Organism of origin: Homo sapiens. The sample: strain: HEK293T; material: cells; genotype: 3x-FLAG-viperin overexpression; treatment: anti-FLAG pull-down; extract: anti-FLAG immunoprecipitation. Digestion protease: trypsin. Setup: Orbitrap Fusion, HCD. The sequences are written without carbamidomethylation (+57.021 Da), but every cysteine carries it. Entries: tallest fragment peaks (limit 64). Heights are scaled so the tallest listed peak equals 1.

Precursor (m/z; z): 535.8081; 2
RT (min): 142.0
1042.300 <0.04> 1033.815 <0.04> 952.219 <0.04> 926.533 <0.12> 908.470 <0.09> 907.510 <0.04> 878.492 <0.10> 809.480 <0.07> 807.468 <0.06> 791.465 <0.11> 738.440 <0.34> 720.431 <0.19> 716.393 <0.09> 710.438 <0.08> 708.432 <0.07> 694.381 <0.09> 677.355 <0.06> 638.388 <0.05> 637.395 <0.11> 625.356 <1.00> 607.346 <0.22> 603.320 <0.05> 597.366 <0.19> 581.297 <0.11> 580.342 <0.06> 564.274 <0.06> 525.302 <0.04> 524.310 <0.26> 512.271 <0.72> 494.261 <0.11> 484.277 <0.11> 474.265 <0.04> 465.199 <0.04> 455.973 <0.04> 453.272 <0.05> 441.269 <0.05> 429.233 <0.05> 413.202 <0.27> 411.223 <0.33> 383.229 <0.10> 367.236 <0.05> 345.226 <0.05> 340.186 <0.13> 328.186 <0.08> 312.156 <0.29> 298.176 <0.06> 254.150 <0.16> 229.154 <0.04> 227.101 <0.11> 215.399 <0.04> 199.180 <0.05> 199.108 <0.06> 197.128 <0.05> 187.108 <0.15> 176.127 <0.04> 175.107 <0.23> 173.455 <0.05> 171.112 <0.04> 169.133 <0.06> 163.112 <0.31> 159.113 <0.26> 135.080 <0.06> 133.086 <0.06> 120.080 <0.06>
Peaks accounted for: 175.107 = y2, 199.108 = b2, 298.176 = b3, 413.202 = b4, 512.271 = b5, 625.356 = b6, 738.440 = b7, 809.480 = b8, 494.261 = b5-H2O, 607.346 = b6-H2O, 720.431 = b7-H2O, 791.465 = b8-H2O, 878.492 = b9-H2O, 171.112 = a2, 484.277 = a5, 159.113 = int(SV-CO), 169.133 = int(PV-CO), 187.108 = int(SV), 197.128 = int(PV), 312.156 = int(PVD), 328.186 = int(DVI), 411.223 = int(PVDV), 441.269 = int(DVIL), 524.310 = int(PVDVI), 637.395 = int(PVDVIL)
Shortlist:
  TPVDVILASVG - 99%
Modifications: none | Calculated mass: 1069.6019 Da | Matched intensity: 65% | Cleavages seen: 8 of 10 | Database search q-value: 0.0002 | Protein match: Coatomer subunit gamma-2 (COPG2, Q9UBF2) | Organism: Homo sapiens | Measured neutral mass: 1069.602 Da | Order taken from the database: T1-P2, V10-G11